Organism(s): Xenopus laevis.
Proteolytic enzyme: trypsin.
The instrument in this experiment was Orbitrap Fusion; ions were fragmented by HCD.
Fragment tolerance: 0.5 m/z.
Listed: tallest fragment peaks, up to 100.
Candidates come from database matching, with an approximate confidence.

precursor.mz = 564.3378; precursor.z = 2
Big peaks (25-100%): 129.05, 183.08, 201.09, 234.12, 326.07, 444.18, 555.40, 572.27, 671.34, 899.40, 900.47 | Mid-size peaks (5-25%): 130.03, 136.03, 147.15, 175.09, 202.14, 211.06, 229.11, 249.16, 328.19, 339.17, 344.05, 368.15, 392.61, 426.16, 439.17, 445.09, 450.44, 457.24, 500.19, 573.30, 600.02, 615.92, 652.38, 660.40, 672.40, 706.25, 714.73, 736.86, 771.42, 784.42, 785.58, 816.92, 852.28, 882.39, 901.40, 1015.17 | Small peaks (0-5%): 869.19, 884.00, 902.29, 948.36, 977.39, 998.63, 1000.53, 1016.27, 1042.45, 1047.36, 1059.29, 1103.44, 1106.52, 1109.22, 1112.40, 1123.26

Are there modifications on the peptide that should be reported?
Modifications to report: none.

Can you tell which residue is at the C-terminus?
K, lysine.

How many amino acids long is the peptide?
10 residues.

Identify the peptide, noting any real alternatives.
1. EVDLVKPLSK, probability 0.99

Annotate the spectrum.
y1 (147.15); y2 (234.12); y4 (444.18); y5 (572.27); y6 (671.34); y7 (784.42); y7++ (392.61); y8 (899.40); y8++ (450.44); y9 (998.63); y9++ (500.19); b2 (229.11); b3 (344.05); b4 (457.24); y1-H2O (129.05); y4-H2O (426.16); y8-NH3 (882.39); b2-H2O (211.06); b3-H2O (326.07); b4-H2O (439.17); a2 (201.09); parent-H2O++ (555.40); y4 isotope (445.09); y5 isotope (573.30); y6 isotope (672.40); y7 isotope (785.58); y8 isotope (900.47)

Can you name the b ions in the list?
b2, b3 and b4.

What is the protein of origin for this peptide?
Programmed cell death 6-interacting protein (pdcd6ip, Q9W6C5), residues 14 to 23; the same sequence is also encoded elsewhere (other genes: 1).